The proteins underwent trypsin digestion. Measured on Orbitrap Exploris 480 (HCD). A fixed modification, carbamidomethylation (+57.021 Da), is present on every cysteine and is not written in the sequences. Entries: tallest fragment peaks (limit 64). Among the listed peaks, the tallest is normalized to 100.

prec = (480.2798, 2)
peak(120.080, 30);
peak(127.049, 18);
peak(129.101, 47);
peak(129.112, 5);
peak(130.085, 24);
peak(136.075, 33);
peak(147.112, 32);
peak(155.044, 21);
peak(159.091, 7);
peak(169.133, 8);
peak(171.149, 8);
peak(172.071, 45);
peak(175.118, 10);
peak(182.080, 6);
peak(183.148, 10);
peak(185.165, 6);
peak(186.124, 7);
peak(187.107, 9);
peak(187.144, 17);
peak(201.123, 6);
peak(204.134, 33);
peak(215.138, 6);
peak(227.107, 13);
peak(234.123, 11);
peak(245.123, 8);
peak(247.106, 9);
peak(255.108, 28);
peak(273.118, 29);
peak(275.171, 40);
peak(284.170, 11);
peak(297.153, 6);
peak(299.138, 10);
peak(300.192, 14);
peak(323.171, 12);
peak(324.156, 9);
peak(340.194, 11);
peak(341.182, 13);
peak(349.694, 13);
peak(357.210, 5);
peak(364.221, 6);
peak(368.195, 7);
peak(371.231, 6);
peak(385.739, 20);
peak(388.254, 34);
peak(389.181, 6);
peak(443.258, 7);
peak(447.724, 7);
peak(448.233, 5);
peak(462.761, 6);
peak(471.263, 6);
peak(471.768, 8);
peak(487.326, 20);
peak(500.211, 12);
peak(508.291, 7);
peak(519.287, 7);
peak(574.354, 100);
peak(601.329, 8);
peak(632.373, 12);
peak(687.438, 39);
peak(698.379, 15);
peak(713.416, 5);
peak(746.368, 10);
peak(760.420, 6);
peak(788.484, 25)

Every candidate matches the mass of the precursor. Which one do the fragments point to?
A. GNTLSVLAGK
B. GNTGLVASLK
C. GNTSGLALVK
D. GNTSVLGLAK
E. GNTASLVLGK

A, which is GNTLSVLAGK. Matched b and y fragment ions: 10 for A, 5 for B, 5 for C, 6 for D and 6 for E.

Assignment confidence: 0.99
What each peak is: {"129.101": "y1-H2O", "130.085": "y1-NH3", "147.112": "y1", "155.044": "b2-NH3", "172.071": "b2", "186.124": "y2-H2O", "187.107": "y2-NH3", "187.144": "int. TL-CO", "201.123": "int. LS", "204.134": "y2", "215.138": "int. TL", "245.123": "a3", "255.108": "b3-H2O", "273.118": "b3", "275.171": "y3", "300.192": "int. LSV", "368.195": "b4-H2O", "371.231": "y4-NH3", "385.739": "y8-H2O++", "388.254": "y4", "443.258": "y9-NH3++", "471.768": "precursor-NH3++", "487.326": "y5", "574.354": "y6", "687.438": "y7", "788.484": "y8"}